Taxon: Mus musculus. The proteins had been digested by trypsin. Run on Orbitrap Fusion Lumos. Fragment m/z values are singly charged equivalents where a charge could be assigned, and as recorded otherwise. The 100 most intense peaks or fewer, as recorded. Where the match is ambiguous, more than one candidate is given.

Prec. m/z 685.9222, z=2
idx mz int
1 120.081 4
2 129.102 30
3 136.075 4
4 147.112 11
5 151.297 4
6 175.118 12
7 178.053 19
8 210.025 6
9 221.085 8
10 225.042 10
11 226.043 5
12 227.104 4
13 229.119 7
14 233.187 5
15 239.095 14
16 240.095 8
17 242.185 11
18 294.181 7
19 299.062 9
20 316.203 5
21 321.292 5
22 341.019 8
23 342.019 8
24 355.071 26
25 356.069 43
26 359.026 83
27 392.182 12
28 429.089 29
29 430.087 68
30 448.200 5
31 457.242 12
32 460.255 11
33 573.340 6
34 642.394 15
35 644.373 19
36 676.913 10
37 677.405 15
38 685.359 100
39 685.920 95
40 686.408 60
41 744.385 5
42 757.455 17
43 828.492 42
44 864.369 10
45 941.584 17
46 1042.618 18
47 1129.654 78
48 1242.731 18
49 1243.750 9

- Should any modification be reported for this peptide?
  No reportable modification.

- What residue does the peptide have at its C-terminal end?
  R (arginine).

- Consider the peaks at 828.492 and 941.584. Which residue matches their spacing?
  The spacing of 113.092 matches leucine or isoleucine (L/I), whose residue mass is 113.084.

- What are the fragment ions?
  y1 = 175.12; y4 = 460.26; y5 = 573.34; y6 = 644.37; y7 = 757.46; y8 = 828.49; y9 = 941.58; y10 = 1042.62; y11 = 1129.65; y12 = 1242.73; b2 = 242.19; parent-H2O(2+) = 676.91; parent-NH3(2+) = 677.41; parent(2+) = 685.92

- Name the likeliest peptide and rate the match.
  * KLSTIALALGVER | 99%

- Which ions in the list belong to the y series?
  y1, y4, y5, y6, y7, y8, y9, y10, y11 and y12.

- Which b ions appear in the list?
  b2.

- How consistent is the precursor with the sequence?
  Error in ppm: +0.4 (calculated m/z 685.9219).